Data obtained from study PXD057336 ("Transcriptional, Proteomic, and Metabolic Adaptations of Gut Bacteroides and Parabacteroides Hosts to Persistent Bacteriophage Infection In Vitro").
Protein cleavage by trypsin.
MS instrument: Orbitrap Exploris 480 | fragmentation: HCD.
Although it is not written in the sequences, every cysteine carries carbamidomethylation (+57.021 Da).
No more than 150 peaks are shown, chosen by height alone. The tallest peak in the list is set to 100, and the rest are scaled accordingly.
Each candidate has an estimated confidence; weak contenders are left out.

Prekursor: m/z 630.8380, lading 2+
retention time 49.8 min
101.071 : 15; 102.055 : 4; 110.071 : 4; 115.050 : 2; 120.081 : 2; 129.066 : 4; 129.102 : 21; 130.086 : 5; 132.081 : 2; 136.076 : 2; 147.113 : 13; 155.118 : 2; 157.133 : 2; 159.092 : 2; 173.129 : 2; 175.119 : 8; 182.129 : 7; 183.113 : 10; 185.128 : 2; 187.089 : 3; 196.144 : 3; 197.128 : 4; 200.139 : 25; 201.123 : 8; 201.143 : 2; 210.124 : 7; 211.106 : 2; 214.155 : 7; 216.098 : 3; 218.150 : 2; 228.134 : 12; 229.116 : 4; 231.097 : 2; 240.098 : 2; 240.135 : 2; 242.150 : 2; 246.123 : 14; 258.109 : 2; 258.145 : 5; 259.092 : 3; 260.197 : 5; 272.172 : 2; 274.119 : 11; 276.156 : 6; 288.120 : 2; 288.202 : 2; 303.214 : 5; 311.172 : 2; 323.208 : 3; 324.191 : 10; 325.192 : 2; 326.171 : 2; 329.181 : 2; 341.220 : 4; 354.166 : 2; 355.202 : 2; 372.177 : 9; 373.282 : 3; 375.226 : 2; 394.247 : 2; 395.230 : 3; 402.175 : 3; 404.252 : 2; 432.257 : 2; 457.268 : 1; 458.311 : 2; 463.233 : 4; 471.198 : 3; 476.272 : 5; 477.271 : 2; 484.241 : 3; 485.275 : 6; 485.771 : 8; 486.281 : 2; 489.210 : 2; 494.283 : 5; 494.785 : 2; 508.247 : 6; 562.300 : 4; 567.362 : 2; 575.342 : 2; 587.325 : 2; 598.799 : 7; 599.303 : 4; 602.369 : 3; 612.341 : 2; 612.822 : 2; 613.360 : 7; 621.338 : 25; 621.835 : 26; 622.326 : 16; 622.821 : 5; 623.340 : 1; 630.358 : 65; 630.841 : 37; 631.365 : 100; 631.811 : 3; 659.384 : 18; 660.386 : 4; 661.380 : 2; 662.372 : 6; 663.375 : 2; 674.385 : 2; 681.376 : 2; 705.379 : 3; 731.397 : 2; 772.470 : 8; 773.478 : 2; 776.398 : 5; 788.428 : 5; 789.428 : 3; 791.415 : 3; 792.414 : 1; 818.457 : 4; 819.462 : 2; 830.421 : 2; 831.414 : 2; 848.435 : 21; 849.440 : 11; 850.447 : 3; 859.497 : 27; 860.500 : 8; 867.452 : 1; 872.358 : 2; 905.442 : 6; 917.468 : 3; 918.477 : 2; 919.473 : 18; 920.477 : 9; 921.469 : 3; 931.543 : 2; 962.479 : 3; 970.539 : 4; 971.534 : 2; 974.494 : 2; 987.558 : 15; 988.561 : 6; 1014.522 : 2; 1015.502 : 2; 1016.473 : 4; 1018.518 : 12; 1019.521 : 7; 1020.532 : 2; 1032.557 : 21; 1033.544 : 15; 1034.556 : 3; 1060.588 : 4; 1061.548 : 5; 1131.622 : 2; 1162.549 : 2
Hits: {"SWQSLGGIEKR": "confident, 99%"}
Modified residues: none
Monoisotopic mass: 1259.6622 Da
Mass error: -0.6 ppm
Intensity explained: 28%
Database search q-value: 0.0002
Neutral mass: 1259.661 Da
Residues the ladder does not order: G6-I8
Explained peaks: 630.841 [prec++], 859.497 [y8], 621.835 [prec-H2O++], 659.384 [y6], 622.326 [prec-NH3++], 987.558 [y9], 101.071 [Q immonium], 246.123 [a2], 274.119 [b2], 175.119 [y1], 860.500 [y8 M+1], 772.470 [y7], 485.771 [y9-NH3++], 485.275 [y9-H2O++], 988.561 [y9 M+1], 258.145 [int(SLG)], 303.214 [y2], 494.283 [y9++], 102.055 [E immonium], 970.539 [y9-NH3], 660.386 [y6 M+1], 402.175 [b3], 471.198 [b4-H2O], 240.135 [int(SLG-H2O)], 489.210 [b4], 587.325 [y10++], 329.181 [int(QSL)], 773.478 [y7 M+1], 159.092 [W immonium], 494.785 [y9++ M+1], 432.257 [y3], 311.172 [int(QSL-H2O)], 971.534 [y9-NH3 M+1]
Probable second peptide in the scan: QVLAGESVTVEK, 2+, precursor 630.35. Ions: 147.113 [y1], 228.134 [b2], 276.156 [y2], 341.220 [b3], 375.226 [y3], 476.272 [y4], 575.342 [y5], 662.372 [y6], 791.415 [y7], 848.435 [y8], 919.473 [y9], 1032.557 [y10], 1131.622 [y11]